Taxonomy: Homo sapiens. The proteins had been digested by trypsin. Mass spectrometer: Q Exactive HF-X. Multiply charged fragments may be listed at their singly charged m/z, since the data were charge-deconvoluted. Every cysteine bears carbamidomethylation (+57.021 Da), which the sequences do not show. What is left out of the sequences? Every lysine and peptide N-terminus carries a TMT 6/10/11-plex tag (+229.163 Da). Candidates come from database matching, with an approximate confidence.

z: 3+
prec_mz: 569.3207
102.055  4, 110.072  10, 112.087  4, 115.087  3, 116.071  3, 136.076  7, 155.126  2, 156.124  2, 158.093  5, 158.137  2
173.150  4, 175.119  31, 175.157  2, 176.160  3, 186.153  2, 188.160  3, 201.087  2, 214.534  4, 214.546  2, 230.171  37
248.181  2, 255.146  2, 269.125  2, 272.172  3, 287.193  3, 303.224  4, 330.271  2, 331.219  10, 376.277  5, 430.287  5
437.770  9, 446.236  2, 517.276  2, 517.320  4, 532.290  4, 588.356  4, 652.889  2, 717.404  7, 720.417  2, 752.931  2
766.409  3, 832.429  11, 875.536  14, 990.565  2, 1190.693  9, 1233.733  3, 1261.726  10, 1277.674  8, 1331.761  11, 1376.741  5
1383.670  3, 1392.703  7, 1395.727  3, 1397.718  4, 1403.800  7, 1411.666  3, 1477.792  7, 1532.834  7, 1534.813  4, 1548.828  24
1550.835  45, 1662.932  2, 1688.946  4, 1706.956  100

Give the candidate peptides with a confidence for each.
1. TVSAEDKAAAER	confident

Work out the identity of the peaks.
E immonium 102.055 | R-NH3 immonium 112.087 | y1-NH3 158.093 | y1 175.119 | whole tag 230.171 | a1 303.224 | b1 331.219 | b2 430.287 | y6^2+ 437.770 | y4 446.236 | y5 517.276 | b3 517.320 | b4 588.356 | b5 717.404 | b6 832.429 | b9 1331.761

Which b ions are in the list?
b1, b2, b3, b4, b5, b6 and b9.